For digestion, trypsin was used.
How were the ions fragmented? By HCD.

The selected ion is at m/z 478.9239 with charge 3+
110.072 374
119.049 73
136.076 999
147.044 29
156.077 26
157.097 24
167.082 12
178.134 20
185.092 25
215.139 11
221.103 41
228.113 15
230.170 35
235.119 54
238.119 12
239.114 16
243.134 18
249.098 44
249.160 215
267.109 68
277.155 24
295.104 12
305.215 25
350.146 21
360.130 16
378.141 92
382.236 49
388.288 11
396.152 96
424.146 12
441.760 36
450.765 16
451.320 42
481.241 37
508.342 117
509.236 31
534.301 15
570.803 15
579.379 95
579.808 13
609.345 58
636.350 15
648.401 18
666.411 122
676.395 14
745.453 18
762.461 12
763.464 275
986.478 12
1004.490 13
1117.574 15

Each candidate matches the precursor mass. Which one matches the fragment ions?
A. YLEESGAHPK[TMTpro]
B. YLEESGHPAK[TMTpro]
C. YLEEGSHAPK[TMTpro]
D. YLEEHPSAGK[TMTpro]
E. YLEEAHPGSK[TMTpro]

D (YLEEHPSAGK[TMTpro]).

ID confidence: very strong
Interpreted peaks: 110.07 [imm. H], 136.08 [imm. Y], 157.10 [int. PS-CO], 167.08 [int. PS-H2O], 185.09 [int. PS], 215.14 [int. LE-CO], 235.12 [int. HP], 239.11 [int. EH-CO], 243.13 [int. LE], 249.10 [int. EH-H2O], 249.16 [a2], 267.11 [int. EH], 277.16 [b2], 305.22 [whole tag], 378.14 [int. EEH-H2O], 382.24 [y5++], 396.15 [int. EEH], 441.76 [y6-H2O++], 450.77 [y6++], 451.32 [y1], 508.34 [y2], 509.24 [int. LEEH], 570.80 [y8-H2O++], 579.38 [y3], 579.81 [y8++], 636.35 [y9++], 648.40 [y4-H2O], 666.41 [y4], 745.45 [y5-H2O], 763.46 [y5]